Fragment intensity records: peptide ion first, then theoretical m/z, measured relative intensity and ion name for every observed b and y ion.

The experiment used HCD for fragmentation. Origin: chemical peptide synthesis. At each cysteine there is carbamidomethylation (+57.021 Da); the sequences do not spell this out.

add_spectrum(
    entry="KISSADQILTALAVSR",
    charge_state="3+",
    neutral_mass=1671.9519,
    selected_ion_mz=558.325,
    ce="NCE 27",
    peaks=[(175.119,0.03,"y1+"),(242.186,0.02,"b2+"),(262.151,0.08,"y2+"),(273.174,0.04,"y5++"),(301.661,0.01,"b6++"),(308.692,0.01,"y6++"),(329.218,0.01,"b3+"),(359.216,0.05,"y7++"),(361.219,0.27,"y3+"),(365.690,0.10,"b7++"),(415.758,0.04,"y8++"),(416.250,0.02,"b4+"),(422.232,0.12,"b8++"),(432.257,0.59,"y4+"),(478.774,0.05,"b9++"),(487.287,0.03,"b5+"),(529.298,0.14,"b10++"),(545.341,0.58,"y5+"),(564.817,0.06,"b11++"),(602.314,0.05,"b6+"),(616.378,0.43,"y6+"),(621.359,0.04,"b12++"),(656.877,0.02,"b13++"),(717.425,1.00,"y7+"),(730.373,0.56,"b7+"),(830.509,0.32,"y8+"),(843.457,0.63,"b8+"),(943.594,0.03,"y9+"),(956.541,0.12,"b9+"),(1057.589,0.02,"b10+"),(1128.626,0.09,"b11+")]
)

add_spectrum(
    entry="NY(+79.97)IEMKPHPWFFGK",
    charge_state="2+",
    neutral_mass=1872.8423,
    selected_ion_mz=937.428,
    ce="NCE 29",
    peaks=[(204.134,0.17,"y2+"),(351.203,0.37,"y3+"),(358.080,1.00,"b2+"),(471.164,0.37,"b3+"),(498.271,0.24,"y4+"),(600.207,0.63,"b4+"),(731.247,0.16,"b5+"),(758.892,0.21,"y12++"),(781.403,0.84,"y6+"),(835.865,0.15,"b12++"),(864.376,0.13,"b13++"),(880.407,0.18,"y13++"),(918.462,0.09,"y7+"),(1015.515,0.98,"y8+"),(1093.454,0.37,"b8+"),(1143.610,0.25,"y9+"),(1274.650,0.21,"y10+"),(1403.693,0.25,"y11+")]
)

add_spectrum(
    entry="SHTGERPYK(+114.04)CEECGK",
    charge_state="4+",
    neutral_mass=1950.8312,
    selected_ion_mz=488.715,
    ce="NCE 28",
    peaks=[(204.134,0.22,"y2+"),(225.098,1.00,"b2+"),(334.659,0.15,"b6++"),(364.165,0.44,"y3+"),(391.644,0.13,"y6++"),(444.203,0.18,"b10+++"),(464.717,0.18,"b8++"),(487.218,0.11,"b11+++"),(493.208,0.59,"y4+"),(576.587,0.44,"y13+++"),(622.250,0.46,"y5+"),(642.771,0.19,"y9++"),(782.281,0.36,"y6+"),(813.854,0.13,"y12++")]
)

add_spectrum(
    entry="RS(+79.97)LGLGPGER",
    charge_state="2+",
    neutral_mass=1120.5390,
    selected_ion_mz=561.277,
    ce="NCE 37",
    peaks=[(175.119,1.00,"y1+"),(304.162,0.05,"y2+"),(324.107,0.20,"b2+"),(361.183,0.04,"y3+"),(458.236,0.26,"y4+"),(494.212,0.07,"b4+"),(515.257,0.46,"y5+"),(607.296,0.08,"b5+"),(628.341,0.17,"y6+"),(664.318,0.11,"b6+"),(685.363,0.51,"y7+"),(798.447,0.72,"y8+"),(947.435,0.05,"b9+")]
)

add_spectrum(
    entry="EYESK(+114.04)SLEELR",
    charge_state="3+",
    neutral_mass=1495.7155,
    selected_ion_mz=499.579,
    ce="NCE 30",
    peaks=[(175.119,0.13,"y1+"),(288.203,0.25,"y2+"),(293.113,0.05,"b2+"),(417.246,0.29,"y3+"),(494.775,0.07,"y7++"),(538.291,0.10,"y8++"),(546.288,1.00,"y4+"),(602.812,0.01,"y9++"),(659.372,0.29,"y5+"),(684.344,0.01,"y10++"),(746.404,0.44,"y6+"),(1075.574,0.01,"y8+")]
)

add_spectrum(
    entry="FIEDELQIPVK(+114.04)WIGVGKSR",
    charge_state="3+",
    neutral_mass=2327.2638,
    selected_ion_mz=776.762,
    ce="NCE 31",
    peaks=[(175.119,0.04,"y1+"),(261.160,0.31,"b2+"),(262.151,0.03,"y2+"),(358.724,0.01,"y7++"),(390.202,0.06,"b3+"),(447.267,0.12,"y4+"),(451.764,0.02,"y8++"),(505.229,0.07,"b4+"),(546.336,0.03,"y5+"),(572.833,0.11,"y9++"),(603.357,0.38,"y6+"),(622.367,0.02,"y10++"),(634.272,0.09,"b5+"),(670.893,1.00,"y11++"),(716.441,0.16,"y7+"),(727.436,0.40,"y12++"),(747.356,0.05,"b6+"),(791.465,0.17,"y13++"),(848.007,0.24,"y14++"),(875.415,0.08,"b7+"),(902.521,0.21,"y8+"),(912.528,0.14,"y15++"),(970.042,0.32,"y16++"),(988.499,0.07,"b8+"),(1034.563,0.89,"y17++"),(1091.105,0.05,"y18++"),(1144.659,0.10,"y9+"),(1184.620,0.02,"b10+"),(1243.727,0.02,"y10+"),(1340.780,0.58,"y11+"),(1453.864,0.06,"y12+")]
)

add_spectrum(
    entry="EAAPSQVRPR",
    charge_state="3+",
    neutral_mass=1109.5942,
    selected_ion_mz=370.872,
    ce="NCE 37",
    peaks=[(175.119,0.15,"y1+"),(201.087,0.07,"b2+"),(264.174,0.04,"y4++"),(272.172,0.22,"y2+"),(328.204,0.08,"y5++"),(371.720,1.00,"y6++"),(420.246,0.87,"y7++"),(428.273,0.04,"y3+"),(455.764,0.16,"y8++"),(491.283,0.03,"y9++"),(527.341,0.06,"y4+"),(655.400,0.04,"y5+"),(742.432,0.16,"y6+"),(839.485,0.01,"y7+")]
)

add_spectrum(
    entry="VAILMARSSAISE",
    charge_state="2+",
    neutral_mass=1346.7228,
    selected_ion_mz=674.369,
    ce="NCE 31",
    peaks=[(148.060,0.43,"y1+"),(171.113,0.30,"b2+"),(235.092,1.00,"y2+"),(284.197,0.36,"b3+"),(348.177,0.04,"y3+"),(397.281,0.10,"b4+"),(421.749,0.02,"b8++"),(465.265,0.02,"b9++"),(500.784,0.02,"b10++"),(528.321,0.02,"b5+"),(749.379,0.09,"y7+"),(755.460,0.04,"b7+"),(820.416,0.29,"y8+"),(929.524,0.10,"b9+"),(951.456,0.50,"y9+"),(1000.561,0.65,"b10+"),(1064.541,0.40,"y10+"),(1113.645,0.59,"b11+"),(1177.625,0.14,"y11+"),(1200.677,0.07,"b12+"),(1248.662,0.06,"y12+")]
)

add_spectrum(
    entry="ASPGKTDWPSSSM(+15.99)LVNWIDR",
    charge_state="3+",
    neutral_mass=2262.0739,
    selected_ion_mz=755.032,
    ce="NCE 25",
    peaks=[(159.076,0.21,"b2+"),(175.119,0.20,"y1+"),(290.146,0.21,"y2+"),(403.230,0.16,"y3+"),(470.730,0.04,"b9++"),(531.774,0.11,"y8++"),(589.309,0.21,"y4+"),(601.278,0.06,"b12++"),(618.806,0.06,"y10++"),(657.320,0.07,"b7+"),(674.796,0.09,"b13++"),(703.352,1.00,"y5+"),(710.848,0.45,"y12++"),(731.338,0.18,"b14++"),(780.872,0.05,"b15++"),(802.421,0.72,"y6+"),(803.888,0.11,"y13++"),(837.893,0.06,"b16++"),(843.400,0.33,"b8+"),(915.505,0.44,"y7+"),(1004.483,0.06,"y17++"),(1027.484,0.06,"b10+"),(1053.010,0.41,"y18++"),(1062.540,0.17,"y8+"),(1149.572,0.13,"y9+"),(1236.604,0.12,"y10+"),(1323.636,0.06,"y11+"),(1420.689,0.08,"y12+"),(1606.768,0.05,"y13+")]
)

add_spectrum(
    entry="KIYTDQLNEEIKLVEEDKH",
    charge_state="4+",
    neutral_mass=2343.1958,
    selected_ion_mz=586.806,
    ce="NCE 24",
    peaks=[(156.077,0.41,"y1+"),(242.186,0.05,"b2+"),(375.195,0.18,"b6++"),(405.250,0.09,"b3+"),(494.919,0.18,"y12+++"),(506.297,0.05,"b4+"),(532.614,0.14,"y13+++"),(553.280,0.09,"b9++"),(575.300,0.09,"y14+++"),(620.333,0.23,"y10++"),(621.324,0.23,"b5+"),(649.342,0.09,"b16+++"),(657.284,0.09,"y5+"),(684.854,0.45,"y11++"),(701.680,0.14,"y17+++"),(730.383,0.05,"b18+++"),(739.374,0.18,"y18+++"),(741.875,1.00,"y12++"),(749.383,0.64,"b6+"),(794.933,0.14,"b13++"),(798.417,0.18,"y13++"),(862.467,0.14,"b7+"),(869.436,0.05,"y7+")]
)

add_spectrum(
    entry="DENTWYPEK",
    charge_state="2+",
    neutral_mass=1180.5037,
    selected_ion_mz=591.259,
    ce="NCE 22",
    peaks=[(147.113,0.11,"y1+"),(245.077,0.57,"b2+"),(276.155,0.05,"y2+"),(359.120,0.14,"b3+"),(373.208,1.00,"y3+"),(460.167,0.22,"b4+"),(469.224,0.10,"y7++"),(533.746,0.02,"y8++"),(536.271,0.58,"y4+"),(646.247,0.11,"b5+"),(722.351,0.45,"y5+"),(809.310,0.14,"b6+"),(823.398,0.31,"y6+"),(937.441,0.59,"y7+"),(1035.405,0.01,"b8+")]
)